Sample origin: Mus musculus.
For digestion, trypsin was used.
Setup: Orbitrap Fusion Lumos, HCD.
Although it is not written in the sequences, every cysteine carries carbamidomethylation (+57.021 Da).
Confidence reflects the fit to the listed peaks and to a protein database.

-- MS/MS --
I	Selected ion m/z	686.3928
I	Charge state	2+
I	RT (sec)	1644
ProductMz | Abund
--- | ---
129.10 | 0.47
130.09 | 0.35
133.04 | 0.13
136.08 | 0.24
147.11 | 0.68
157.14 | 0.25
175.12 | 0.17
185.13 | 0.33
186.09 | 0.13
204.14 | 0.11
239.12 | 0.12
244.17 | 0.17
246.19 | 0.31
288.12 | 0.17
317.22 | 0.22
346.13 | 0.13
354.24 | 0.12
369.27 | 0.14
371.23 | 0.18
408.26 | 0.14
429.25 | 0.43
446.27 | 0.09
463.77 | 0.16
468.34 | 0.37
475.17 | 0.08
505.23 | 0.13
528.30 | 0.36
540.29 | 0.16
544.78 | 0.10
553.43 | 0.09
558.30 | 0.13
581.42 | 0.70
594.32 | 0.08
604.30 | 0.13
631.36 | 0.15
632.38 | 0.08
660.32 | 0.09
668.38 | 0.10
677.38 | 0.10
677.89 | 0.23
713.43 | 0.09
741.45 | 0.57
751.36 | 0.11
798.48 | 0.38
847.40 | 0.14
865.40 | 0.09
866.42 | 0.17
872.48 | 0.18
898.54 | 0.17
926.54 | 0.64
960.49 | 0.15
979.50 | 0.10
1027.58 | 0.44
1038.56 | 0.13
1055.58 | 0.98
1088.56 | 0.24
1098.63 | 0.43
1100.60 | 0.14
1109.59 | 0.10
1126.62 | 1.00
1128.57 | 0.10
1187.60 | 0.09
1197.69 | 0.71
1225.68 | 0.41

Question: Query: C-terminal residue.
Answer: Residue: lysine (K).

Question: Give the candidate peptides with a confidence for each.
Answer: RIVVLCGQEAVK, probability 99%

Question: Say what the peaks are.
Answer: 1126.62: b10; 1055.58: b9; 1197.69: y11-H2O; 581.42: b5; 147.11: y1; 926.54: b8; 741.45: b6; 129.10: y1-H2O; 1027.58: a9; 1098.63: a10; 1225.68: b11; 798.48: b7; 468.34: b4; 528.30: b9++; 130.09: y1-NH3; 246.19: y2; 677.89: prec-NH3++; 317.22: y3; 371.23: b6++; 898.54: a8; 463.77: b8++; 369.27: b3; 1038.56: b9-NH3; 133.04: imm. C(cam); 186.09: internal GQ; 1109.59: b10-NH3; 446.27: y4; 553.43: a5; 475.17: internal CGQE